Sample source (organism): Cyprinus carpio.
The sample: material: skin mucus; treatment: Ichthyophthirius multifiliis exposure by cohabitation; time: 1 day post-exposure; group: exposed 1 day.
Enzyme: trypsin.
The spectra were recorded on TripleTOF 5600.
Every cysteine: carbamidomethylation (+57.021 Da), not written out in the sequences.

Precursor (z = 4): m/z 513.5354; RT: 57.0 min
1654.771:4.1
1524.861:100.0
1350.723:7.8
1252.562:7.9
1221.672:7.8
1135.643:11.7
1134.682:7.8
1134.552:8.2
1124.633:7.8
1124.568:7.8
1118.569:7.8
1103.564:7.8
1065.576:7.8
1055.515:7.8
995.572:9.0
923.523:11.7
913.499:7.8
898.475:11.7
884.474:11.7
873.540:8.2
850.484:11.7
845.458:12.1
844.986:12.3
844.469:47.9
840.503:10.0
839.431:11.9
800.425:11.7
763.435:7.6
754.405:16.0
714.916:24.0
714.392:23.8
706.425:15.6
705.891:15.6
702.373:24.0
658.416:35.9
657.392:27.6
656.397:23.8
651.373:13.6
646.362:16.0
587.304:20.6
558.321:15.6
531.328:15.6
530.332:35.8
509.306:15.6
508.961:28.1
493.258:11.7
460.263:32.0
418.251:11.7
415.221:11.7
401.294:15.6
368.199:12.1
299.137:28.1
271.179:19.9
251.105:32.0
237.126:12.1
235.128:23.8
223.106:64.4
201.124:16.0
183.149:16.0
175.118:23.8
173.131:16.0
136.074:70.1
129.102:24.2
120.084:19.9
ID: LSYYPHRLESFKEILR (confidence 90%)
PTMs: none; Chemical formula: C96H147N25O25; Precursor mass error: +6.1 ppm; Intensity explained: 37%; Measured neutral mass: 2050.112 Da
Marked peaks: 175.118 y1; 401.294 y3; 530.332 y4; 658.416 y5; 1524.861 y12; 508.961 y12^3+; 844.469 y13^2+; 201.124 b2; 271.179 y2-NH3; 705.891 y11-NH3^2+; 173.131 a2; 120.084 imm. F; 136.074 imm. Y